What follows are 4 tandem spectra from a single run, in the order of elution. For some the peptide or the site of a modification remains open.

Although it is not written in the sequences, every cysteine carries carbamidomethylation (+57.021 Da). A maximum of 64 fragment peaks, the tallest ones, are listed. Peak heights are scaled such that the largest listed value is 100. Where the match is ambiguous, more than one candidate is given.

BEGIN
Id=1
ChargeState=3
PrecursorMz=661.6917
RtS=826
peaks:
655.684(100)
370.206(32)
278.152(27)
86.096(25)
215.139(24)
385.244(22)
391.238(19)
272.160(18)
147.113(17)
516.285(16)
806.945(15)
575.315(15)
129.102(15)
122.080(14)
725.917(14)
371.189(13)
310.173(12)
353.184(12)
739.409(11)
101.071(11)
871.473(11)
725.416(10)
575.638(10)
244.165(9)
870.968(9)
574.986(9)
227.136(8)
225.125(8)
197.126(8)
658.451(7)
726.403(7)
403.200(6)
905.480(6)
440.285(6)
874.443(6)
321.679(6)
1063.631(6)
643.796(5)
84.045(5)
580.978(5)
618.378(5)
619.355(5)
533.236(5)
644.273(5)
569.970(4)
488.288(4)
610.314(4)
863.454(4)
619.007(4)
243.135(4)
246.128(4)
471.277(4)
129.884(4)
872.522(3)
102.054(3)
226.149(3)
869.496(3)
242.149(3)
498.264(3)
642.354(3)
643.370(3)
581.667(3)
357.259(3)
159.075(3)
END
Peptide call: EIQYGSNKPVKPPLQER (confidence 90%)
Share of listed intensity explained: 50%; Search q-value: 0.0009; Protein: Acrosin (ACR, F6ZRT9)
Peaks accounted for:
84.045 → imm E-H2O
86.096 → imm L/I
101.071 → imm Q
102.054 → a1
197.126 → int(PV)
215.139 → a2
225.125 → b2-H2O
242.149 → int(IQ)
243.135 → b2
321.679 → y5^2+
353.184 → b3-H2O
370.206 → y6^2+
371.189 → b3
580.978 → y15^3+
642.354 → y5
655.684 → precursor-H2O^3+
725.416 → y13^2+
725.917 → y13^2+ isotope
739.409 → y6
806.945 → y14^2+
870.968 → y15^2+
871.473 → y15^2+ isotope
1063.631 → y9

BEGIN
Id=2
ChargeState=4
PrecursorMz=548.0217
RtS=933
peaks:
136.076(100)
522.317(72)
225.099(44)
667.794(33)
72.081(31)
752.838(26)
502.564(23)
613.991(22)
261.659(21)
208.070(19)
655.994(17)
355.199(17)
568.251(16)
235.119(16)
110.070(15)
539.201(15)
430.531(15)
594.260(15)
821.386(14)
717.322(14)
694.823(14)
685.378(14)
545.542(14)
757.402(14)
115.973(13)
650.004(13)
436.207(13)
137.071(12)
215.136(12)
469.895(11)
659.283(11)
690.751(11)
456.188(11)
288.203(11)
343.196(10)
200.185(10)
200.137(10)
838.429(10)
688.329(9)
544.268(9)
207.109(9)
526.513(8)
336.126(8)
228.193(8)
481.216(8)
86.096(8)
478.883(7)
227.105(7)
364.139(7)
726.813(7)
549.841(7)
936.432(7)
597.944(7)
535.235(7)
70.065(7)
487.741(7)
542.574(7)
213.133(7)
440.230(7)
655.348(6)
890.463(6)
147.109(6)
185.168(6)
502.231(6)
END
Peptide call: SHQGEHERPEFVAYPHLR (confidence 99%)
Share of listed intensity explained: 52%; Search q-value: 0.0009; Protein: Cytochrome c oxidase subunit (COX6A1, F6RVC7)
Peaks accounted for:
70.065 → imm P
72.081 → imm V
86.096 → imm L/I
110.070 → imm H
136.076 → imm Y
213.133 → y3^2+
225.099 → b2
235.119 → int(PH)
261.659 → y4^2+
288.203 → y2
336.126 → b3-NH3
343.196 → y5^2+
481.216 → b8^2+
502.231 → b13^3+
522.317 → y4
594.260 → b10^2+
659.283 → b11-NH3^2+
667.794 → b11^2+
685.378 → y5
717.322 → b12^2+
752.838 → b13^2+
757.402 → y12^2+
890.463 → y14^2+

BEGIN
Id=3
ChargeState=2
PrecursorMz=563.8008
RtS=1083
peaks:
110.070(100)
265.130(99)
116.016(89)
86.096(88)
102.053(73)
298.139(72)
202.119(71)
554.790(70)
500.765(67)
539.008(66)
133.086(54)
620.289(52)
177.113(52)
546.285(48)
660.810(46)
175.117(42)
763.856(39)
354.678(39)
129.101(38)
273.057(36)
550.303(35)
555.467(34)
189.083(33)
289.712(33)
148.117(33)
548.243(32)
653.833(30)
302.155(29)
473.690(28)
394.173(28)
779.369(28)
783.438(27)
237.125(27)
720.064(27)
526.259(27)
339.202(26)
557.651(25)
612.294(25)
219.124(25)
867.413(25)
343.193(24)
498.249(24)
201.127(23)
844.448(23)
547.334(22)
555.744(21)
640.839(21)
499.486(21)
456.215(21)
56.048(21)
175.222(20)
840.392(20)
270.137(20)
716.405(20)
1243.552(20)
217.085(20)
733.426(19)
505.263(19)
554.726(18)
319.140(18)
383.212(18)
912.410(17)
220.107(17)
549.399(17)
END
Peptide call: unknown

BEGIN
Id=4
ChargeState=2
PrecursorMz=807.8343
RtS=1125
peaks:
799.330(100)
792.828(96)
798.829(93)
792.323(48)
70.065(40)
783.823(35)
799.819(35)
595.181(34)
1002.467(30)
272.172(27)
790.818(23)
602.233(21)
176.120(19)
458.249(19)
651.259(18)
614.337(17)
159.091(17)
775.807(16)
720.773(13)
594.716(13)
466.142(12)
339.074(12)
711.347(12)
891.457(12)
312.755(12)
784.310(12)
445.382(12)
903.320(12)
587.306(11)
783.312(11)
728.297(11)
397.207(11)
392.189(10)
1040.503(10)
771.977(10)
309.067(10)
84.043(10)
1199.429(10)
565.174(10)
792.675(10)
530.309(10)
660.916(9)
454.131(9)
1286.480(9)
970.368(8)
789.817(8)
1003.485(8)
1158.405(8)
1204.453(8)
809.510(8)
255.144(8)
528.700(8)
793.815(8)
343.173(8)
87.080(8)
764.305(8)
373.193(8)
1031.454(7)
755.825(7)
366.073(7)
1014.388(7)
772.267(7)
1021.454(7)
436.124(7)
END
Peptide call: no peptide assigned

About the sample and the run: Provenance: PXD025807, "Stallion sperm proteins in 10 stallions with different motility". Taxonomy: Equus caballus. The sample: material: spermatozoa; method: reversed-phase UHPLC, positive ESI, Q-TOF, auto MS/MS, label-free. Enzyme used for proteolysis: trypsin. Fragmentation type: CID.